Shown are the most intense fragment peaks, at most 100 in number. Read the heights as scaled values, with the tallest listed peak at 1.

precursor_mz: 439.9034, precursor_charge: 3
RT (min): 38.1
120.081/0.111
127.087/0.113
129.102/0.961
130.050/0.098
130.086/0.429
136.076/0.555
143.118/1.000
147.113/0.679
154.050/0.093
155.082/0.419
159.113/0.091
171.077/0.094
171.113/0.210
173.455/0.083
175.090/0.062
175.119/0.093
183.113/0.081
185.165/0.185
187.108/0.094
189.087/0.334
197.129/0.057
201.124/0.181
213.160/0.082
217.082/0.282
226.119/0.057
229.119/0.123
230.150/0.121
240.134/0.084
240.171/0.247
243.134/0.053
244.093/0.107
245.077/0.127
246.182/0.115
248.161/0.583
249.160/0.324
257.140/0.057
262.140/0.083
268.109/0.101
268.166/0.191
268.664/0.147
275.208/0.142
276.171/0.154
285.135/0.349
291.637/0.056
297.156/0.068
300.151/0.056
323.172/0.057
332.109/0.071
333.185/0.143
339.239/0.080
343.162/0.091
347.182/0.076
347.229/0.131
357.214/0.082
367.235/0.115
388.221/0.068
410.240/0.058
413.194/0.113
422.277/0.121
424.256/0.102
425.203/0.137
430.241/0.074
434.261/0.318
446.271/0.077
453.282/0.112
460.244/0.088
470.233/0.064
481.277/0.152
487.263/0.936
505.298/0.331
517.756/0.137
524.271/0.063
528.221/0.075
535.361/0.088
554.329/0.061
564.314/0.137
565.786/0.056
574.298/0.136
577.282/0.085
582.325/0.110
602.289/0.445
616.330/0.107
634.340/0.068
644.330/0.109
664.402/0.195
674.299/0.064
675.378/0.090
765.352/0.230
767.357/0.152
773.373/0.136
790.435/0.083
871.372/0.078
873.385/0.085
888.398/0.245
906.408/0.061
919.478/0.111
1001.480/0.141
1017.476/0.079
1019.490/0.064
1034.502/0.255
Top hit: AVIDEMRNNKK (near certain)
PTMs: none
Monoisotopic mass: 1316.6871 Da
Intensity explained: 26%
Bond coverage: 6 of 10
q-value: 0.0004
Protein: Oxidoreductase, short chain dehydrogenase/reductase family protein (HMPREF0397_1946, D5RFG1)
Residues: 133-143
Organism: Fusobacterium nucleatum
Residues whose order the peaks leave open: A1-V2, M6-N9
Peak assignments: y(1)-H2O at 129.102; y(1)-NH3 at 130.086; a(2) at 143.118; y(1) at 147.113; b(2) at 171.113; y(2) at 275.208; y(7)^2+ at 460.244; y(8)^2+ at 517.756; y(9)-NH3^2+ at 565.786; y(9)^2+ at 574.298; y(6) at 790.435; y(7) at 919.478; y(8)-NH3 at 1017.476; y(8) at 1034.502

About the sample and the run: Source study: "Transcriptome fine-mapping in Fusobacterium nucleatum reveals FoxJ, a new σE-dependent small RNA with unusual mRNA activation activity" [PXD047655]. Organism(s): Fusobacterium nucleatum subsp. nucleatum ATCC 23726. Experimental condition: strain: ATCC 23726; material: cells; genome: NZ_CP028109.1. Proteins were subjected to digestion with trypsin. The fragmentation method was HCD, and the measurements were made on Orbitrap Fusion.